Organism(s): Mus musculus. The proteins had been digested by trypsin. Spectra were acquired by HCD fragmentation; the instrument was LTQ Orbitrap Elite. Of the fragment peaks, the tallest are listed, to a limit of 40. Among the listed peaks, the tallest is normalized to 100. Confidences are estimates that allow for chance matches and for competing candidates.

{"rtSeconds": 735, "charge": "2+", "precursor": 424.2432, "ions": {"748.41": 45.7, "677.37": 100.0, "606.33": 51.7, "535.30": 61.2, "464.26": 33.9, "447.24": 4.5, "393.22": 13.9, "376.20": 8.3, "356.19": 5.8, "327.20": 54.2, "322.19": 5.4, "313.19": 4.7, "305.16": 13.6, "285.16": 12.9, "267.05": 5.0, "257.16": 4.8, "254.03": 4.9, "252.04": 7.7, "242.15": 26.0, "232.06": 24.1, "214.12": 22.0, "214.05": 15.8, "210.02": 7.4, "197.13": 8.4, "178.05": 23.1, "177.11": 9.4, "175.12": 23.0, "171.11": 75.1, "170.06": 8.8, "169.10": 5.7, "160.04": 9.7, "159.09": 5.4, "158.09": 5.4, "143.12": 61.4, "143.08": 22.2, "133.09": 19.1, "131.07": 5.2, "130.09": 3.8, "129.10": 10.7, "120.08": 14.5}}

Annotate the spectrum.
{"120.08": "immonium F", "143.08": "internal AA", "143.12": "a2", "158.09": "y1-NH3", "171.11": "b2", "175.12": "y1", "214.12": "internal AAA", "242.15": "b3", "285.16": "internal AAAA", "305.16": "y2-NH3", "313.19": "b4", "322.19": "y2", "376.20": "y3-NH3", "393.22": "y3", "447.24": "y4-NH3", "464.26": "y4", "535.30": "y5", "606.33": "y6", "677.37": "y7", "748.41": "y8"}

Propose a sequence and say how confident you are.
VAAAAAAFR 99%